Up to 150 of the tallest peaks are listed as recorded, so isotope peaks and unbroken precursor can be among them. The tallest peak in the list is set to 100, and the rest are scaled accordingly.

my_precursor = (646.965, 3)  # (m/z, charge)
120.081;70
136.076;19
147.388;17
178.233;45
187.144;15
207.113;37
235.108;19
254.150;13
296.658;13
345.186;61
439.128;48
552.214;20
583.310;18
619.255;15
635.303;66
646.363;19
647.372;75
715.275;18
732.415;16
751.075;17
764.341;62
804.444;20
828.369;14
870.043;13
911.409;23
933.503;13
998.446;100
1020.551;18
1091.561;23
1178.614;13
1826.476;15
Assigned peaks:
120.081 → F immonium
136.076 → Y immonium
207.113 → internal SF-CO
235.108 → internal SF
439.128 → internal C(cam)YD
552.214 → internal LC(cam)YD
635.303 → y6
715.275 → b5
764.341 → y7
828.369 → b6
911.409 → y8
998.446 → y9
Potential peptides: {"YLC(cam)YDIISFEGQDTSK": 0.90}
Modified residues: carbamidomethylation on C3
Chemical formula: C86H127N19O30S
Calculated mass: 1937.8717 Da
Matched intensity: 53%
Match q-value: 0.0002
Protein: mRNA-capping enzyme (LOC113501037, A0A7E5WAY4)
Order taken from the database: Y1-D5, G11-K16

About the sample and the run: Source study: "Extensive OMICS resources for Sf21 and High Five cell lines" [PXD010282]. Species listed for the study: Spodoptera frugiperda and Trichoplusia ni. The sample was digested using trypsin. Charge deconvolution was applied to those fragments whose charge was readable.